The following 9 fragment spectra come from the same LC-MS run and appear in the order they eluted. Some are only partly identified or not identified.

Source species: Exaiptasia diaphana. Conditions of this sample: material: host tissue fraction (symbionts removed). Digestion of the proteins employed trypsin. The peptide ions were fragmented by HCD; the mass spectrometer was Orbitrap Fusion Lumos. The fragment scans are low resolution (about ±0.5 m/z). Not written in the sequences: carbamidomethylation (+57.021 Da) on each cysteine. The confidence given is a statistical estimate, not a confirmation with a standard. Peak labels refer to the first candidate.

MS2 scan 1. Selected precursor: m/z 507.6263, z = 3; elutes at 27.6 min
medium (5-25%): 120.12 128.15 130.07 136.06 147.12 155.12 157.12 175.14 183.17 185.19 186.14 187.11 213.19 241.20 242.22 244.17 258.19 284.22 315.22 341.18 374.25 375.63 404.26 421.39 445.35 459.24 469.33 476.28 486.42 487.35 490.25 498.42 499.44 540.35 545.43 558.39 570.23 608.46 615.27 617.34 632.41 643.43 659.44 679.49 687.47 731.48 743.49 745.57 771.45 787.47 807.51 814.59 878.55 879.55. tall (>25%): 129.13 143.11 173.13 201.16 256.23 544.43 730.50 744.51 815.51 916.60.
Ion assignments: no ion series assigned
Proposed peptide: unassigned
Measured neutral mass: 1519.857 Da

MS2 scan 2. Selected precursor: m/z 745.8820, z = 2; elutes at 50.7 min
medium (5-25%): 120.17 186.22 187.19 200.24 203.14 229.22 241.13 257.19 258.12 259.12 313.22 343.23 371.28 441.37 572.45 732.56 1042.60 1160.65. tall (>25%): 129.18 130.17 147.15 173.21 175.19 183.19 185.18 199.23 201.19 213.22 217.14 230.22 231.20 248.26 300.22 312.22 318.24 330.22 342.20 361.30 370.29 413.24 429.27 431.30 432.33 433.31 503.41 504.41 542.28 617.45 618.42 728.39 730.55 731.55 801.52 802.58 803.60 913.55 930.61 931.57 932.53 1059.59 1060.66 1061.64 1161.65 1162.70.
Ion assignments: 931.57 -> y9 | 802.58 -> y8 | 201.19 -> b2 | 129.18 -> y1-H2O | 1060.66 -> y10 | 1161.65 -> y11 | 731.55 -> y7 | 173.21 -> a2 | 618.42 -> y6 | 183.19 -> b2-H2O | 432.33 -> y4 | 248.26 -> y2 | 312.22 -> b3-H2O | 361.30 -> y3 | 147.15 -> y1 | 503.41 -> y5 | 1162.70 -> y11 iso1 | 932.53 -> y9 iso1 | 1061.64 -> y10 iso1 | 413.24 -> b4-H2O | 803.60 -> y8 iso1 | 542.28 -> b5-H2O | 1059.59 -> b10 | 431.30 -> b4 | 330.22 -> b3 | 572.45 -> y11-H2O^2 | 1042.60 -> y10-H2O or b10-NH3 | 732.56 -> y7 iso1
Proposed peptide: LSETEEALN(deam)AALTK [0.90]
Mods: deamidation on N9
Calculated mass: 1489.7512 Da
Measured neutral mass: 1489.749 Da

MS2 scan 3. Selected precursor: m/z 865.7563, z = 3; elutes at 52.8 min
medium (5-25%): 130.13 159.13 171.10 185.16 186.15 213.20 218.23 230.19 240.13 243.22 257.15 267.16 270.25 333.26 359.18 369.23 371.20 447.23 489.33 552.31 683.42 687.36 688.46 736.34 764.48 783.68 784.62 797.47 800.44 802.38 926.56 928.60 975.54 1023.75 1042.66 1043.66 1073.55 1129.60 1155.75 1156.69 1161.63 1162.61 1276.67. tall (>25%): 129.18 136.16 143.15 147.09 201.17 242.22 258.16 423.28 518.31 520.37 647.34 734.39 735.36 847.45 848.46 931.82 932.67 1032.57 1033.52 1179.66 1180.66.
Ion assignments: 734.39 -> y7 | 129.18 -> y1-H2O | 847.45 -> y8 | 735.36 -> y7 iso1 | 518.31 -> y5 | 136.16 -> Y immonium | 848.46 -> y8 iso1 | 201.17 -> y2-NH3 | 1032.57 -> y10 | 147.09 -> y1 | 647.34 -> y6 | 1042.66 -> b9 | 333.26 -> y3 | 1155.75 -> b10 | 800.44 -> b7 | 218.23 -> y2 | 447.23 -> y4 | 171.10 -> b2-H2O | 1276.67 -> y12 | 1161.63 -> y11 | 975.54 -> y9 | 687.36 -> b6 | 1156.69 -> b10 iso1 | 928.60 -> b8
Proposed peptide: STQQELLKNIYDEGQISEANDAK isolated at M+1 [0.98]
Mods: none
Calculated mass: 2593.2508 Da
Protein: ATP synthase subunit alpha (A0A913X1G2)
Protein positions: 519-541
Measured neutral mass: 2594.247 Da (M+1 peak)

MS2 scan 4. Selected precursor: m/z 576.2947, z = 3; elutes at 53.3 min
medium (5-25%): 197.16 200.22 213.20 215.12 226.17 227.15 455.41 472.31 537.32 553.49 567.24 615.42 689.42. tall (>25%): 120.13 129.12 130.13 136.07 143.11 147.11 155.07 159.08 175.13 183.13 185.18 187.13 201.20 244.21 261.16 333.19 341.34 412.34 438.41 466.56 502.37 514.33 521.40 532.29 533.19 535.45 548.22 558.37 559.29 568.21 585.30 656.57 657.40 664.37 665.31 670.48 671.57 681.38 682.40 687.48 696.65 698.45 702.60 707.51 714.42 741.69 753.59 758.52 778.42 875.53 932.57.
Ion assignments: 120.13 -> F immonium | 159.08 -> W immonium | 681.38 -> b7 | 147.11 -> y1 | 521.40 -> y4 | 438.41 -> y7^2 | 932.57 -> y8 | 707.51 -> y5 | 664.37 -> b7-NH3 | 875.53 -> y7 | 682.40 -> b7 iso1 | 143.11 -> a2 | 261.16 -> y2 | 341.34 -> b7^2 | 778.42 -> y6 or y14^2 | 537.32 -> b5 | 689.42 -> y5-H2O
Proposed peptide: IGHDNSGIGPAWFLNK isolated at M+1 [0.99]
Mods: none
Calculated mass: 1724.8635 Da
Protein: Uncharacterized protein (A0A913YAQ1)
Protein positions: 89-104
Measured neutral mass: 1725.862 Da (M+1 peak)

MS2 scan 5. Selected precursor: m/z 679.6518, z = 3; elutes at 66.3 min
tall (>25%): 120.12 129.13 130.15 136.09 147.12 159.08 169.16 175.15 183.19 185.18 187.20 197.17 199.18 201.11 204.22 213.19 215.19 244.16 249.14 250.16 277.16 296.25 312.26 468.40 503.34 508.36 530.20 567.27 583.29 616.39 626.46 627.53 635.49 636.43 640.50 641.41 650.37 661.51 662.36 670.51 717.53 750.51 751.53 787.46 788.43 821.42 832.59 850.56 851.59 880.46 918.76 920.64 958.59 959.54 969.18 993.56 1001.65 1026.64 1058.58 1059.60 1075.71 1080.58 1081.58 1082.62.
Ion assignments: 136.09 -> Y immonium | 129.13 -> y1-H2O | 185.18 -> a2 | 120.12 -> F immonium | 213.19 -> b2 | 147.12 -> y1 | 787.46 -> y6 | 626.46 -> y10^2 | 204.22 -> y2 | 1001.65 -> y8 | 503.34 -> y4 | 650.37 -> y5 | 159.08 -> W immonium | 616.39 -> b11-H2O^2 | 583.29 -> y9^2
Proposed peptide: DPNSEELSYDVHFWIGK isolated at M+1 [0.99]
Mods: none
Calculated mass: 2034.9323 Da
Measured neutral mass: 2035.934 Da (M+1 peak)

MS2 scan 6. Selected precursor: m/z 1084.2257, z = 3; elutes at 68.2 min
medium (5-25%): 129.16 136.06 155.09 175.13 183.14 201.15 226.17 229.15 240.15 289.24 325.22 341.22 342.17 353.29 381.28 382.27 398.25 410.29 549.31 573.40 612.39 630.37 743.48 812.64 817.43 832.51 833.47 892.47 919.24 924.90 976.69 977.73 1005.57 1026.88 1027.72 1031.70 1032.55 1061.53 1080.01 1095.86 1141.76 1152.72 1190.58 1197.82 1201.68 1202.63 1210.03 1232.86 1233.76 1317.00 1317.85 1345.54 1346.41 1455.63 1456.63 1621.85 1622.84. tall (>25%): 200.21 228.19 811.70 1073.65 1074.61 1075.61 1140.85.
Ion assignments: 200.21 -> a2 | 1073.65 -> y10 | 228.19 -> b2 | 1074.61 -> y10 iso1 | 811.70 -> y14^2 | 1140.85 -> y20^2 | 832.51 -> y7 | 341.22 -> b3 | 1345.54 -> y25^2 | 1317.00 -> y24^2 | 1026.88 -> y18^2 | 398.25 -> b4 | 976.69 -> y9 | 1622.84 -> y14 iso1 | 136.06 -> Y immonium | 1201.68 -> y11 | 1621.85 -> y14 | 833.47 -> y7 iso1 | 1202.63 -> y11 iso1 | 381.28 -> b4-NH3 | 1232.86 -> y22^2 | 1455.63 -> y27^2 | 175.13 -> y1 | 1210.03 -> b23^2
Proposed peptide: NIIGYGPAALIDVTTEPYCKPGSPGIYNLR isolated at M+1 [0.95]
Mods: only the fixed ones
Calculated mass: 3248.6540 Da
Protein: Neural cell adhesion molecule 1-like (A0A913XXA0)
Protein positions: 558-587
Measured neutral mass: 3249.655 Da (M+1 peak)

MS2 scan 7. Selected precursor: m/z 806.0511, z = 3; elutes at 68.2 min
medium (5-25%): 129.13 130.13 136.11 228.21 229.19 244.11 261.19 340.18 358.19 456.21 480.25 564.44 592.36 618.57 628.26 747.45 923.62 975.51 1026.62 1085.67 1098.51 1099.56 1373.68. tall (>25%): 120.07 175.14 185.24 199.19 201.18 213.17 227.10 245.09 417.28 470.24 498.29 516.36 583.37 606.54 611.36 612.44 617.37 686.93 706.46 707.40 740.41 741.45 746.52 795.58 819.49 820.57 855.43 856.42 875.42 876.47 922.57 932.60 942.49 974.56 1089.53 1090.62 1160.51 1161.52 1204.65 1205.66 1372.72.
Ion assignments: 875.42 -> y7 | 1204.65 -> y10 | 1205.66 -> y10 iso1 | 876.47 -> y7 iso1 | 611.36 -> b6 | 746.52 -> y6 | 227.10 -> b2 | 417.28 -> y3 | 498.29 -> b5 | 740.41 -> b7 | 617.37 -> y5 | 516.36 -> y4 | 974.56 -> y8 | 175.14 -> y1 | 583.37 -> a6 | 855.43 -> b8 | 606.54 -> b11^2 | 199.19 -> a2 | 1089.53 -> y9 | 340.18 -> b3 | 747.45 -> y6 iso1 | 1098.51 -> b10 | 480.25 -> b5-H2O | 975.51 -> y8 iso1
Proposed peptide: PEISAIEDENLDDVEETVLER isolated at M+1 [0.99]
Mods: none
Calculated mass: 2414.1337 Da
Protein: Mitochondrial import receptor subunit TOM22 homolog (A0A913X514)
Protein positions: 2-22
Measured neutral mass: 2415.131 Da (M+1 peak)

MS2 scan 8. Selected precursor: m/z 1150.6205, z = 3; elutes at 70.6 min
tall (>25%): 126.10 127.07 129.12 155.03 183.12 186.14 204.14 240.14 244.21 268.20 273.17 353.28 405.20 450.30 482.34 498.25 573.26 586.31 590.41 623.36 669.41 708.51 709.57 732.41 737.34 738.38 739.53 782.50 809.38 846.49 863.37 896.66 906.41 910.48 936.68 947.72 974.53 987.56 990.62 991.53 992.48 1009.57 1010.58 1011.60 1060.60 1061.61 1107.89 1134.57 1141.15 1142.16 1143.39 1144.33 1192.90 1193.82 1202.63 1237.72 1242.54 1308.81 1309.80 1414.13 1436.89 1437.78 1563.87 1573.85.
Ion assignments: 1192.90 -> y23^2 | 1143.39 -> y22^2 | 268.20 -> b3 | 155.03 -> b2 | 1107.89 -> y21^2 | 405.20 -> y7^2 | 482.34 -> y4 | 708.51 -> y6 | 1009.57 -> y9 | 1242.54 -> y24^2 | 1436.89 -> y14 | 910.48 -> y8 | 738.38 -> b7 | 127.07 -> a2 | 240.14 -> a3 | 1237.72 -> y11 | 1414.13 -> y27^2 | 1437.78 -> y14 iso1 | 1308.81 -> y12 | 809.38 -> y7 | 936.68 -> y18^2 | 1573.85 -> y15 | 739.53 -> b7 iso1 | 709.57 -> y6 iso1 | 623.36 -> b6
Proposed peptide: GPIINQDDLVVALQTGQIHGAALDVTTPEPLPR isolated at M+1 [0.95]
Mods: none
Calculated mass: 3447.8362 Da
Protein: Glyoxylate reductase/hydroxypyruvate reductase-like (A0A913X7P5)
Protein positions: 246-278
Measured neutral mass: 3448.840 Da (M+1 peak)

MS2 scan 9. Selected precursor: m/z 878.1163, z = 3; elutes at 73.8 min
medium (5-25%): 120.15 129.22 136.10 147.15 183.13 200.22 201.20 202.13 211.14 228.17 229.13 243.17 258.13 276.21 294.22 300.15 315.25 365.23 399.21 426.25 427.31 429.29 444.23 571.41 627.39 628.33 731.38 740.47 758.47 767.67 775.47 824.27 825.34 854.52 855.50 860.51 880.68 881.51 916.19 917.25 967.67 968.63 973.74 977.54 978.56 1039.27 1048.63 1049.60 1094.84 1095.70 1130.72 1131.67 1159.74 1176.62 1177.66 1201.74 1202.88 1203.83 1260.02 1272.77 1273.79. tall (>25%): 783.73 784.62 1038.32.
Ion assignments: 783.73 -> b14-H2O^2 | 1038.32 -> y19^2 | 1202.88 -> y22^2 | 228.17 -> b2 | 1094.84 -> y20^2 | 1048.63 -> y10 | 973.74 -> y18^2 | 129.22 -> y1-H2O | 824.27 -> y15^2 | 916.19 -> y17^2 | 977.54 -> y9 | 1176.62 -> y11 | 427.31 -> b4-NH3 | 854.52 -> b8-H2O | 1049.60 -> y10 iso1 | 211.14 -> b2-NH3 | 880.68 -> y16^2 | 1177.66 -> y11 iso1 | 200.22 -> a2 | 775.47 -> y7 | 426.25 -> b4-H2O | 276.21 -> y2 | 258.13 -> y2-H2O | 315.25 -> b3 | 978.56 -> y9 iso1 | 444.23 -> b4 | 147.15 -> y1
Proposed peptide: LNSELEDAIIDLEKATTNNSALEK isolated at M+1 [0.99]
Mods: none
Calculated mass: 2630.3287 Da
Measured neutral mass: 2631.327 Da (M+1 peak)